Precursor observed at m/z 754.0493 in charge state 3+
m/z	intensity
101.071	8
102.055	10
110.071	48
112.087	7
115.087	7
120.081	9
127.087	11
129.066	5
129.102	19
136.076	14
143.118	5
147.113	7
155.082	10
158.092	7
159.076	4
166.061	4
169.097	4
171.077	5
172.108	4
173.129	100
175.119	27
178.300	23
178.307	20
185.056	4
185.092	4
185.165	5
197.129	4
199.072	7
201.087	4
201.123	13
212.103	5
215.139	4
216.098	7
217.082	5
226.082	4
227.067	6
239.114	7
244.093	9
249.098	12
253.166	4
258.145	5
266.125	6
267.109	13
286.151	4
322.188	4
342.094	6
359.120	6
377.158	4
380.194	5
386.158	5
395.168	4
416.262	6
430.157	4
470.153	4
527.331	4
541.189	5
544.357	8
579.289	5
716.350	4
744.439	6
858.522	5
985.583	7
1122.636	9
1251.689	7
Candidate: SLEDDQALHEHQIAELRQK, 0.90
Precursor mass error: +0.8 ppm | Share of listed intensity explained: 48% | Bonds covered: 7 of 18 | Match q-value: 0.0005 | Protein match: Myosin motor domain-containing protein (O3P69_018921, A0AAW0SHC1) | Precursor neutral mass: 2259.126 Da | Residues the ladder does not order: S1-L2, E3-H9, Q12-I13, A14-E15, L16-Q18
Peak assignments: 101.071 imm. Q, 102.055 imm. E, 110.071 imm. H, 112.087 imm. R-NH3, 129.102 y1-H2O+, 147.113 y1+, 173.129 a2+, 201.123 b2+, 258.145 y2-NH3+, 322.188 internal-ALH, 359.120 internal-DDQ, 377.158 internal-EHQ-H2O, 380.194 internal-LHE, 395.168 internal-EHQ, 430.157 internal-DDQA, 527.331 y4-NH3+, 544.357 y4+, 744.439 y6+, 985.583 y8+, 1122.636 y9+, 1251.689 y10+

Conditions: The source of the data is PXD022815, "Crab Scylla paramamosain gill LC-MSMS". The biological source of the sample is Scylla paramamosain. The proteins had been digested by trypsin. MS/MS on Orbitrap Fusion Lumos, fragmentation by HCD.